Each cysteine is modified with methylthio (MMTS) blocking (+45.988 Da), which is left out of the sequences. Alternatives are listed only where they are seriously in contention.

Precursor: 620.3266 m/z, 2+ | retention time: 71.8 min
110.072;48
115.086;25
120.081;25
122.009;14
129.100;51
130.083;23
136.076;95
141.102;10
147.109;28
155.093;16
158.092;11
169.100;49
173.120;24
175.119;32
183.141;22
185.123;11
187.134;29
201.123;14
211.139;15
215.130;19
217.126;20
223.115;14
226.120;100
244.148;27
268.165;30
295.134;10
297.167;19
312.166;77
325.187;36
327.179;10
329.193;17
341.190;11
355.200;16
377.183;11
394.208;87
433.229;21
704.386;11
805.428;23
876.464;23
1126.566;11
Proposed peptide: LSYATSDELIK
Estimated confidence: very high
Alternatives: n/a
Modified residues: none; Mass error: -0.6 ppm; Bonds covered: 5 of 10; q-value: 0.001; Measured neutral mass: 1238.639 Da
Ions assigned:
136.076  immonium Y
201.123  b(2)
394.208  y(7)-H2O 2+
704.386  y(6)
805.428  y(7)
876.464  y(8)
1126.566  y(10)

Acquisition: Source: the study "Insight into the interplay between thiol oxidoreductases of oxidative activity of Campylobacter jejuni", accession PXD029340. The origin of the sample is Campylobacter jejuni subsp. jejuni 81116. Conditions of this sample: strain: 81116; genome: CP000814; material: cells; extract: periplasmic proteins (osmotic shock, TCA precipitation); medium: BHI with 5% fetal bovine serum; time: 16-18 h; setting: microaerobic, 37 °C. The protease here was trypsin. Note that the instrument was Q Exactive.